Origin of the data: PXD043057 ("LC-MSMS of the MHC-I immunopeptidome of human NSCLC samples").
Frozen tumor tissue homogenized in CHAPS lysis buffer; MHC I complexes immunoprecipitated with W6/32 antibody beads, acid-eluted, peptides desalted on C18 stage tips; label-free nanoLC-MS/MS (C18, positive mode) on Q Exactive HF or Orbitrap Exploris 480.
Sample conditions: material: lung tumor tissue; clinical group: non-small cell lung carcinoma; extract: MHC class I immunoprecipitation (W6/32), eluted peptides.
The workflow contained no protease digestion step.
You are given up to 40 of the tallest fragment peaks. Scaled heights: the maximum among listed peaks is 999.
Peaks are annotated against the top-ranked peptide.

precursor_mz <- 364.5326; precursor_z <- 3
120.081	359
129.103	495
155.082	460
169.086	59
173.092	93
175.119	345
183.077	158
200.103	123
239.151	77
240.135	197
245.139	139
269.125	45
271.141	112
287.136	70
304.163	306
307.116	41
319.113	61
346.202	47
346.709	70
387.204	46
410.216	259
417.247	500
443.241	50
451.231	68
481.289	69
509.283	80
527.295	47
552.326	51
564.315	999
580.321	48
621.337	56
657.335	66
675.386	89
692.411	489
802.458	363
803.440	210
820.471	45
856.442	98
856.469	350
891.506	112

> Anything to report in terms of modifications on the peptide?
No modifications to list.

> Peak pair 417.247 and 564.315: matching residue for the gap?
Observed difference: 147.068. Matching residue: phenylalanine (F). Residue mass: 147.068.

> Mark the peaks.
imm. F at 120.081, a2 at 173.092, y1 at 175.119, b2-H2O at 183.077, internal AQ at 200.103, internal AAQ at 271.141, y2-NH3 at 287.136, y2 at 304.163, y5^2 at 346.709, y3 at 417.247, y4 at 564.315, b6-H2O at 657.335, y5-NH3 at 675.386, y5 at 692.411, y6-H2O at 802.458, y6-NH3 at 803.440, y6 at 820.471, y7 at 891.506

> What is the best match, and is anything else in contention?
EAAQKFLER (99%)